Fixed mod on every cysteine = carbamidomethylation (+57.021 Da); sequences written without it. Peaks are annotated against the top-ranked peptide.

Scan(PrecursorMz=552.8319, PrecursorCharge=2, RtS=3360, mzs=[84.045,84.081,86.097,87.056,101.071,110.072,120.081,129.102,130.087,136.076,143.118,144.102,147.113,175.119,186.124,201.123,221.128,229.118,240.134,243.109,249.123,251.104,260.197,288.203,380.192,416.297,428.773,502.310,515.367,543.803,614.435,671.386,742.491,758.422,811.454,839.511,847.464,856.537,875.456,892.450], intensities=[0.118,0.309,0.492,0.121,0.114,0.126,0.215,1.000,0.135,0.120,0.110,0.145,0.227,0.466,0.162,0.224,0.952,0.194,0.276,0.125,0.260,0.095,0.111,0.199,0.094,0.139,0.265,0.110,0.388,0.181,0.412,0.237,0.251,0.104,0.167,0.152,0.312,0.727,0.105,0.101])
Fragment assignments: 221.128 a2, 856.537 y7, 86.097 Imm-L/I, 175.119 y1, 614.435 y5, 515.367 y4, 84.081 Imm-K-NH3, 428.773 y7++, 249.123 b2, 742.491 y6, 120.081 Imm-F, 839.511 y7-NH3, 416.297 y3, 243.109 int NQ, 87.056 Imm-N, 84.045 Imm-Q-NH3, 101.071 Imm-Q, 502.310 y8++
Interpretation: TFNQVVLKR
Confidence in the match: high, 99%
PTMs: none; Molecular formula: C50H85N15O13; Mass error: +3.7 ppm; Intensity explained: 56%; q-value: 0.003; Protein match: Large ribosomal subunit protein eL18 (RPL18, Q07020); Residues: 42-50; Observed mass: 1103.649 Da; Peptide ends: one end was not made by the enzyme

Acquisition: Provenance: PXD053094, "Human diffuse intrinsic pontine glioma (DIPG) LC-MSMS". Organism: Homo sapiens. Experimental condition: material: anti-Flag immunoprecipitate from whole-cell lysate; extract: Flag affinity pull-down, SDS-PAGE gel bands. The digesting enzyme was trypsin. These are HCD spectra acquired on Q Exactive HF.